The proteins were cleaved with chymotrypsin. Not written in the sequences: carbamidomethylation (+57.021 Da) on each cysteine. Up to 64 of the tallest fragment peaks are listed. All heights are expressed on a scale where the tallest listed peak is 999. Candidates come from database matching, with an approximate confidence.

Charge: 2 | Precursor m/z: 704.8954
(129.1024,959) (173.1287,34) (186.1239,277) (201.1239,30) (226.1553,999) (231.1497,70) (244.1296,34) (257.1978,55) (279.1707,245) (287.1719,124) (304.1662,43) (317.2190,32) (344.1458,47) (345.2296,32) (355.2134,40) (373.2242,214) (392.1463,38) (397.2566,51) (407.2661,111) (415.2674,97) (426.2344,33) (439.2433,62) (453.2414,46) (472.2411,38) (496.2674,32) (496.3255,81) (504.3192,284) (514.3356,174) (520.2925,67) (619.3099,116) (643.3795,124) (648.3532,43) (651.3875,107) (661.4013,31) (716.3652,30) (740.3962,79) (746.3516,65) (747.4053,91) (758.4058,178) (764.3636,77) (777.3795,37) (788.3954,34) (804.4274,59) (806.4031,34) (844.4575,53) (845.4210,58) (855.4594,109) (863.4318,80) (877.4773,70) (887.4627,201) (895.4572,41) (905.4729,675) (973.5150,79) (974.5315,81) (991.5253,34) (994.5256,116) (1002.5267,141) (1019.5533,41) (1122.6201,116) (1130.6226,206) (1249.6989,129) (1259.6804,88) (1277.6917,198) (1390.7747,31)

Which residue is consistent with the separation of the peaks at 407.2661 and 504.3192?
The spacing of 97.0531 matches proline (P), whose residue mass is 97.0528.

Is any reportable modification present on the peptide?
None.

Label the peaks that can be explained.
| m/z | ion |
|---|---|
| 279.1707 | y2 |
| 407.2661 | y3 |
| 504.3192 | y4 |
| 651.3875 | y5 |
| 895.4572 | y7 |
| 994.5256 | y8 |
| 1122.6201 | y9 |
| 287.1719 | b3 |
| 415.2674 | b4 |
| 514.3356 | b5 |
| 643.3795 | b6 |
| 758.4058 | b7 |
| 905.4729 | b8 |
| 453.2414 | b8(2+) |
| 1002.5267 | b9 |
| 1130.6226 | b10 |
| 1277.6917 | b11 |
| 397.2566 | b4-H2O |
| 496.3255 | b5-H2O |
| 740.3962 | b7-H2O |
| 887.4627 | b8-H2O |
| 1259.6804 | b11-H2O |
| 877.4773 | a8 |
| 974.5315 | a9 |
| 1249.6989 | a11 |
| 186.1239 | internal GK |
| 226.1553 | internal PK |
| 257.1978 | internal KK |
| 344.1458 | internal VED |
| 373.2242 | internal FPK |
| 392.1463 | internal EDF |
| 472.2411 | internal KVED |
| 520.2925 | internal FPKF |

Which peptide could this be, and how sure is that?
TGKKVEDFPKFL
Estimated probability: 99%

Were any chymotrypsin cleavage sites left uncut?
Cleavage did not occur after F11; the total is 1.

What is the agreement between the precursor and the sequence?
The m/z should be 704.8954 in theory, so the error is 0.0 ppm.

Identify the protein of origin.
Elongation factor 1-alpha (eef-1A.1, P53013), residues 383 to 394.